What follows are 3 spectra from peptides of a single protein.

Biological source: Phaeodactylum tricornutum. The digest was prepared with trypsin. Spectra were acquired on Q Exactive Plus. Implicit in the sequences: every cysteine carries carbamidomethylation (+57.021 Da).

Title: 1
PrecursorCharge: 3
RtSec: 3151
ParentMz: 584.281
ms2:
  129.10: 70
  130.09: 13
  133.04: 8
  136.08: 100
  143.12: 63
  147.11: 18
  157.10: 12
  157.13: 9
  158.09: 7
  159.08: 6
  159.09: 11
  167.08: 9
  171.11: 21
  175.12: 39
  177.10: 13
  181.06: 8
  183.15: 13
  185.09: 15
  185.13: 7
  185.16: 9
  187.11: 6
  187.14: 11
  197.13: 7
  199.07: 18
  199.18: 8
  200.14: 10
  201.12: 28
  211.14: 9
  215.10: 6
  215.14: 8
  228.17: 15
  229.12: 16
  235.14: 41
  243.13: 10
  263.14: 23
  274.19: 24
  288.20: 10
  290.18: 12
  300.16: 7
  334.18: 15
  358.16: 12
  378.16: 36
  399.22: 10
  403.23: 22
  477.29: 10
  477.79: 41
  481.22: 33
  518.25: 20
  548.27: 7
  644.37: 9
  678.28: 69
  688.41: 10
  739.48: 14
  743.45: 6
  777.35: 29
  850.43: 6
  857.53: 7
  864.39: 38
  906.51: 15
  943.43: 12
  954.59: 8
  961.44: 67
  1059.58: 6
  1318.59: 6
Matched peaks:
175.12  y1 +R
274.19  y2 +V
403.23  y3 +E
518.25  y4 +D
678.28  y5 +C
777.35  y6 +V
864.39  y7 +S
961.44  y8 +P
481.22  y8^2+
1318.59  y11 +DLE
171.11  b2 +AV
334.18  b3 +Y
548.27  b5 +VD
158.09  y1-NH3
943.43  y8-H2O
143.12  a2
157.10  internal PS-CO
167.08  internal PS-H2O
185.09  internal PS
187.11  internal SV
201.12  internal DL-CO
215.10  internal VD
215.14  internal LE-CO
229.12  internal DL
235.14  internal VY-CO
243.13  internal LE
263.14  internal VY
358.16  internal DLE
378.16  internal YVD
133.04  imm C(cam)
136.08  imm Y
Shortlist:
- AVYVDLEPSVCDEVR (secure, 99%)

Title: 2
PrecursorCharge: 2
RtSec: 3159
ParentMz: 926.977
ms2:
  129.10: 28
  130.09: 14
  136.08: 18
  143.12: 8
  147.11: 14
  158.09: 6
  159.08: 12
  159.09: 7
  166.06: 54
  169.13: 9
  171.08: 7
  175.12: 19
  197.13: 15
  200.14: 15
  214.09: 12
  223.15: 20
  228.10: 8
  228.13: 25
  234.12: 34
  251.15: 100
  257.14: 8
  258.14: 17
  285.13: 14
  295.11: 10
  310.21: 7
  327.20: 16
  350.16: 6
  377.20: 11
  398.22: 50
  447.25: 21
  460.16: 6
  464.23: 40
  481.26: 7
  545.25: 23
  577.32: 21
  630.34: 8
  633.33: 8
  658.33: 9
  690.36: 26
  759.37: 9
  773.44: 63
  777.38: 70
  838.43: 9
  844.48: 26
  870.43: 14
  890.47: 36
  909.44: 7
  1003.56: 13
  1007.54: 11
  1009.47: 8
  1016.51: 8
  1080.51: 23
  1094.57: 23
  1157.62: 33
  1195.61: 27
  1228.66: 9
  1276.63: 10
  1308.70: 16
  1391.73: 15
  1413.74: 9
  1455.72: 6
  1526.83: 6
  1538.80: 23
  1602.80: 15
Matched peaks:
147.11  y1 +K
377.20  y3 +TE
464.23  y4 +S
577.32  y5 +I
773.44  y7 +PV
844.48  y8 +A
1007.54  y9 +Y
1094.57  y10 +S
1195.61  y11 +T
1308.70  y12 +L
1455.72  y13 +M[Oxidation]
1602.80  y14 +F
870.43  y15^2+ +H
251.15  b2 +IH
398.22  b3 +F
545.25  b4 +M[Oxidation]
658.33  b5 +L
759.37  b6 +T
1009.47  b8 +SY
1080.51  b9 +A
1276.63  b11 +PV
129.10  y1-H2O
130.09  y1-NH3
258.14  y2-H2O
1391.73  y13-CH4SO
1538.80  y14-CH4SO
838.43  y15-CH4SO^2+
1016.51  b9-CH4SO
223.15  a2
630.34  a5
169.13  internal PV-CO
197.13  internal PV
257.14  internal HF-CO
285.13  internal HF
295.11  internal FM[Oxidation]
310.21  internal PVI
136.08  imm Y
Shortlist:
- IHFM[Oxidation]LTSYAPVISTEK (secure, 99%)

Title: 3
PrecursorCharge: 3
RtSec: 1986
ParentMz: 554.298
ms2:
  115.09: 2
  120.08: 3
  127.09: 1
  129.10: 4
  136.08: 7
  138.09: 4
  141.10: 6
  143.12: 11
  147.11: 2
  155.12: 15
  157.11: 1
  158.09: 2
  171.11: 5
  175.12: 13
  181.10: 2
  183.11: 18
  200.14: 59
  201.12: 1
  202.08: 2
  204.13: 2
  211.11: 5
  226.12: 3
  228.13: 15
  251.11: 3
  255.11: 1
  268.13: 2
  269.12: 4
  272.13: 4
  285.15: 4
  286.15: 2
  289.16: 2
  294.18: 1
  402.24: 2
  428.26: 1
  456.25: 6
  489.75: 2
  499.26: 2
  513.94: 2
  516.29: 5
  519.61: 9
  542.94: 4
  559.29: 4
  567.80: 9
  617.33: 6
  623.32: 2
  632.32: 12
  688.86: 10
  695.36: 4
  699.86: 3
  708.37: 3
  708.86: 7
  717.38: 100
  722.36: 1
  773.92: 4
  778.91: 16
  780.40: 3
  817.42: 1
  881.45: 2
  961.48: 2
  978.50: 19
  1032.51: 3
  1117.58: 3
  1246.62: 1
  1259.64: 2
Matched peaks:
175.12  y1 +R
289.16  y2 +N
402.24  y3 +L
516.29  y4 +N
617.33  y5 +T
780.40  y6 +Y
881.45  y7 +T
978.50  y8 +P
489.75  y8^2+
567.80  y9^2+ +R
632.32  y10^2+ +E
688.86  y11^2+ +I
717.38  y12^2+ +G
773.92  y13^2+ +L
228.13  b2 +NL
285.15  b3 +G
1259.64  b11
157.11  y1-H2O
158.09  y1-NH3
272.13  y2-NH3
499.26  y4-NH3
961.48  y8-NH3
559.29  y9-NH3^2+
1246.62  y10-NH3
623.32  y10-H2O^2+
708.37  y12-H2O^2+
708.86  y12-NH3^2+
211.11  b2-NH3
268.13  b3-NH3
200.14  a2
143.12  internal LG-CO
171.11  internal LG
286.15  internal ER
456.25  internal GIER
136.08  imm Y
Shortlist:
- NLGIERPTYTNLNR (secure, 99%)

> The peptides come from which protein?
Tubulin alpha chain (Q5G916).

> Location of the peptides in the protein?
AVYVDLEPSVCDEVR (65-79), NLGIERPTYTNLNR (216-229), IHFMLTSYAPVISTEK (265-280).

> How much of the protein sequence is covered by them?
Coverage 12% (45/376 residues).